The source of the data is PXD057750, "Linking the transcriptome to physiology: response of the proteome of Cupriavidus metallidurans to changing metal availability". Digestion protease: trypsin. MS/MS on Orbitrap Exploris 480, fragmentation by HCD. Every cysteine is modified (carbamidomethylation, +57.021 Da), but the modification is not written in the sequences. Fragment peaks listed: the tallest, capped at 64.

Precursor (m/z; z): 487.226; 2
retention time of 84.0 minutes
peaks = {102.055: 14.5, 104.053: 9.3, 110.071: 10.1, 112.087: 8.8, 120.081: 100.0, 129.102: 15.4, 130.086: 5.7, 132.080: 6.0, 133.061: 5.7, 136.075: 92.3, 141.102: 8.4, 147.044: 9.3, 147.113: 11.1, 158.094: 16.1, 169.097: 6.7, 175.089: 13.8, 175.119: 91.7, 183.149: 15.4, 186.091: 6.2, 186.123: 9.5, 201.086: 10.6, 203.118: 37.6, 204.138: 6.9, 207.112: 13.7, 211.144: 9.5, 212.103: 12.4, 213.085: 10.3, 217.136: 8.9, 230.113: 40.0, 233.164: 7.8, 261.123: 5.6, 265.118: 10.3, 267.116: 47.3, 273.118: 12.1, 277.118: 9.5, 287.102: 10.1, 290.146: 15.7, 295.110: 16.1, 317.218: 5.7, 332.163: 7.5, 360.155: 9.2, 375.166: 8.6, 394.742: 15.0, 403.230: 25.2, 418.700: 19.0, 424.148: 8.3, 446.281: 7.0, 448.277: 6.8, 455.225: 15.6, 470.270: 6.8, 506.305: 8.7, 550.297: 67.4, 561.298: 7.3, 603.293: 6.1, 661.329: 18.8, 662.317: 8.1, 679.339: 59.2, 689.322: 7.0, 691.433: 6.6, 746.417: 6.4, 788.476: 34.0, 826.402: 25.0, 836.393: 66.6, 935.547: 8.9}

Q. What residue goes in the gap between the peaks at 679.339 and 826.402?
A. The residue mass of phenylalanine (F) is 147.068, which matches the gap of 147.063.

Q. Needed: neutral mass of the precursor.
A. 972.437 Da, the result of (m/z minus 1.00728) times 2.

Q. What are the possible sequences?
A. M[+15.9949]FEFLDR - 99%

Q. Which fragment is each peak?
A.
m/z 102.055: Imm-E
m/z 104.053: Imm-M
m/z 112.087: Imm-R-NH3
m/z 120.081: Imm-F
m/z 158.094: y1-NH3
m/z 175.119: y1
m/z 267.116: a2
m/z 273.118: y2-NH3
m/z 277.118: internal-FE
m/z 290.146: y2
m/z 295.110: b2
m/z 360.155: b3-CH4SO
m/z 403.230: y3
m/z 455.225: prec-CH4SO²⁺
m/z 550.297: y4
m/z 661.329: y5-H2O
m/z 662.317: y5-NH3
m/z 679.339: y5
m/z 826.402: y6

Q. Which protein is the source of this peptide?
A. Large ribosomal subunit protein uL5 (rplE, Q1LI49), residues 97 to 103.